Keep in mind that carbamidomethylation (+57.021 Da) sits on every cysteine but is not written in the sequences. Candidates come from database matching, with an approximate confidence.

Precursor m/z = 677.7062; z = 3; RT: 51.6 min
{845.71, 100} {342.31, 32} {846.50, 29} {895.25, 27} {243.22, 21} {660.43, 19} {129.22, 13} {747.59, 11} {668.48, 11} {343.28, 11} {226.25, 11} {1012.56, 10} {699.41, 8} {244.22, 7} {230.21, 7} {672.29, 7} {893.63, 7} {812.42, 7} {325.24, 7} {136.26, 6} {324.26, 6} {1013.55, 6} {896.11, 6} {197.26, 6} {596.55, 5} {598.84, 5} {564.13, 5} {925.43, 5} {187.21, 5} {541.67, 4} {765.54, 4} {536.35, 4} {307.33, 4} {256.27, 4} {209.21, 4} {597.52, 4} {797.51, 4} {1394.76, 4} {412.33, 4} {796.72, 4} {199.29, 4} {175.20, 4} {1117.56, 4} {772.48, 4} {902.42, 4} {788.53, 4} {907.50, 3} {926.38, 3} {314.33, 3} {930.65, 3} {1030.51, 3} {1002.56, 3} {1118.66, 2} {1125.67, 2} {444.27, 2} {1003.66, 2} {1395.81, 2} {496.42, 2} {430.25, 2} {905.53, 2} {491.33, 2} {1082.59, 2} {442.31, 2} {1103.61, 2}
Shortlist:
1. NKVPVVNYDDVKPFIQR 99%
PTMs: none | Formula: C93H147N25O26 | Theoretical neutral mass: 2030.0949 Da | Error: +0.9 ppm | Share of listed intensity explained: 55% | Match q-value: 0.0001 | Protein match: Indole-3-acetic acid-amido synthetase GH3.17 (GH3.17, Q9FZ87) | Protein positions: 62-78 | Observed mass: 2030.097 Da | Order not fixed by the main ion series: N1-K2, P4-V5, N7-Y8, D10-V11, P13-Q16
Matched peaks:
845.71 → y14++
342.31 → b3
895.25 → y15++
243.22 → b2
660.43 → y5
747.59 → y12++
226.25 → b2-NH3
1012.56 → b9-NH3
325.24 → b3-NH3
136.26 → imm(Y)
324.26 → b3-H2O
1013.55 → b9-NH3 M+1
1394.76 → y11
175.20 → y1
1117.56 → y9
788.53 → y6
314.33 → a3
1002.56 → y8
1118.66 → y9 M+1
1395.81 → y11 M+1

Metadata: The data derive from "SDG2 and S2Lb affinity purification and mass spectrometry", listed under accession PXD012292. Species: Arabidopsis thaliana. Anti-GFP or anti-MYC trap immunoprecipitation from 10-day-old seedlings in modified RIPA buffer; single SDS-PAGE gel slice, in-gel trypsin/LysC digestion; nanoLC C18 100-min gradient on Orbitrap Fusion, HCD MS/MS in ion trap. Sample details: material: seedlings; time: 10 days old. Enzyme: trypsin. For these measurements the instrument was Orbitrap Fusion. Fragments were measured at unit resolution, so match them within 0.5 m/z.